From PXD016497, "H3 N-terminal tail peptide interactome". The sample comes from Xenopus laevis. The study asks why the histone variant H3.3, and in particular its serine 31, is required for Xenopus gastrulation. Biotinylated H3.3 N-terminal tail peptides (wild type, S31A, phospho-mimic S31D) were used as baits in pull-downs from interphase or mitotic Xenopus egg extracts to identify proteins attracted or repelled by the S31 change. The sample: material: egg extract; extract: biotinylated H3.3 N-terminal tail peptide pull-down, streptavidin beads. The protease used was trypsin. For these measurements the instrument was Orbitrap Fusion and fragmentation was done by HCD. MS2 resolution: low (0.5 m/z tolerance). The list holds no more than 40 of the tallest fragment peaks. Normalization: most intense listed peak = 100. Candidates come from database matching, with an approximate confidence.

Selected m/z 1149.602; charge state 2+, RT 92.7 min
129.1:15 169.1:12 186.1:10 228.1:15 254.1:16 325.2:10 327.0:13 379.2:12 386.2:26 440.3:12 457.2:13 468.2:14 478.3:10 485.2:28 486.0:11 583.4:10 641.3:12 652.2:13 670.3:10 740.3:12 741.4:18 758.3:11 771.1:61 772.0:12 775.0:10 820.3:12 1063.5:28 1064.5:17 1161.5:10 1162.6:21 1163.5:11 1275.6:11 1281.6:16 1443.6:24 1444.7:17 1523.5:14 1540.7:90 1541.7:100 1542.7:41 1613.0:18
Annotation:
820.3 → y7
1063.5 → y9
1162.6 → y10
1275.6 → y11
1443.6 → y13
1540.7 → y14
771.1 → y14^2+
386.2 → b4
485.2 → b5
758.3 → b8
129.1 → y1-18
254.1 → b3-18
468.2 → b5-17
670.3 → b7-17
740.3 → b8-18
741.4 → b8-17
457.2 → a5
486.0 → b5 isotope
1064.5 → y9 isotope
1163.5 → y10 isotope
1444.7 → y13 isotope
1541.7 → y14 isotope
Suggested sequence: ASLNVSDAPPALVNEGFLQDIK, probability 0.90
Molecular formula: C102H164N26O34
Theoretical neutral mass: 2297.1903 Da
Matched intensity: 69%
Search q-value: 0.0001
Observed mass: 2297.189 Da
Order not shown by the fragments: A1-N4, S6-A8, P10-A11, N14-E15, G16-K22